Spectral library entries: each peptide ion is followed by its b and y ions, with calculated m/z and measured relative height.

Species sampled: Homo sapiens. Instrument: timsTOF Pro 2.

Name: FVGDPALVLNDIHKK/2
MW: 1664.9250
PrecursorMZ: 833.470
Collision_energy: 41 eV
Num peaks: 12
247.144 100 b2
419.193 73 b4
525.351 96 y4
587.282 37 b6
700.366 28 b7
799.435 30 b8
867.505 41 y7
966.573 52 y8
1079.657 58 y9
1141.589 30 b11
1247.747 75 y11
1519.827 36 b14

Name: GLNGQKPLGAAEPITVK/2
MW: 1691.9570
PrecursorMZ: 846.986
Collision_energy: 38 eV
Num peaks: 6
246.181 96 y2
347.229 34 y3
470.236 29 b5
598.331 100 b6
885.504 29 y9
1095.641 53 y11

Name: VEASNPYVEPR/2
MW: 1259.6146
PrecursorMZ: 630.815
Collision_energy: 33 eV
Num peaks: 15
229.118 18 b2
272.172 45 y2
387.187 21 b4
401.214 32 y3
500.283 23 y4
501.230 22 b5
663.346 18 y5
760.399 100 y6
761.346 17 b7
874.442 30 y7
961.474 33 y8
989.457 15 b9
1032.511 35 y9
1086.510 10 b10
1161.553 16 y10

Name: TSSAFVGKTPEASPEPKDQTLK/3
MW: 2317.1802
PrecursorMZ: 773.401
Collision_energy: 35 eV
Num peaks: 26
347.156 31 b4
361.245 75 y3
415.243 96 y7++
528.290 59 y9++
571.806 82 y10++
588.798 62 b12++
593.293 64 b6
604.330 57 y5
632.314 29 b13++
720.372 63 y13++
770.896 70 y14++
778.409 66 b8
829.478 91 y7
863.455 52 y16++
879.457 30 b9
912.989 62 y17++
915.449 35 b18++
958.520 34 y8
986.523 100 y18++
1022.042 91 y19++
1055.573 29 y9
1065.557 44 y20++
1105.552 59 b11
1142.605 12 y10
1213.642 44 y11
1263.622 55 b13

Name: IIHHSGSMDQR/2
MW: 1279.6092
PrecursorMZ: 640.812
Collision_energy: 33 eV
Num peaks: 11
303.178 6 y2
364.234 23 b3
501.293 23 b4
588.325 25 b5
693.298 39 y6
780.331 31 y7
917.389 100 y8
978.446 45 b9
1054.448 12 y9
1106.505 25 b10
1167.532 6 y10

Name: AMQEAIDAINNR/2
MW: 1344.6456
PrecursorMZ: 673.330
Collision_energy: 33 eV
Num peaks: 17
289.162 26 y2
331.143 32 b3
403.205 39 y3
460.186 26 b4
516.289 55 y4
531.223 58 b5
587.326 43 y5
644.307 19 b6
702.353 100 y6
759.334 22 b7
815.437 64 y7
830.371 21 b8
886.474 62 y8
943.455 11 b9
1015.517 47 y9
1143.575 16 y10
1274.616 9 y11

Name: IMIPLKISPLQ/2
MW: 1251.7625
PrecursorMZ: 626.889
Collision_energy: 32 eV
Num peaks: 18
245.132 17 b2
260.160 3 y2
357.213 6 y3
358.216 8 b3
444.245 12 y4
455.269 4 b4
557.329 6 y5
568.353 3 b5
685.424 5 y6
696.448 3 b6
798.508 8 y7
809.532 6 b7
895.561 100 y8
896.564 41 b8
993.617 1 b9
1008.645 25 y9
1106.701 3 b10
1139.686 7 y10

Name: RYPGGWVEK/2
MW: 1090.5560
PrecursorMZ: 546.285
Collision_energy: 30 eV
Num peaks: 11
276.155 53 y2
375.224 48 y3
474.246 19 b4
531.267 82 b5
561.303 43 y4
675.346 10 y6
717.347 100 b6
772.399 42 y7
816.415 89 b7
935.462 19 y8
945.458 80 b8

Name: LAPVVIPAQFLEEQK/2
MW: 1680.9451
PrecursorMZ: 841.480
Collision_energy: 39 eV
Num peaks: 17
282.181 26 b3
381.250 20 b4
404.214 19 y3
480.318 45 b5
533.257 22 y4
593.402 48 b6
646.341 10 y5
690.455 18 b7
793.409 14 y6
921.468 11 y7
992.505 17 y8
1089.557 100 y9
1202.642 35 y10
1278.746 5 b12
1301.710 5 y11
1400.778 13 y12
1497.831 29 y13

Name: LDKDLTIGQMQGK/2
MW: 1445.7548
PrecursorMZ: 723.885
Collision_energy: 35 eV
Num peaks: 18
229.118 37 b2
332.193 43 y3
357.213 53 b3
463.233 14 y4
472.240 50 b4
585.324 18 b5
591.292 30 y5
648.313 100 y6
686.372 82 b6
761.397 52 y7
799.456 49 b7
856.477 26 b8
862.445 22 y8
975.529 54 y9
984.536 40 b9
1090.556 28 y10
1115.577 12 b10
1243.635 32 b11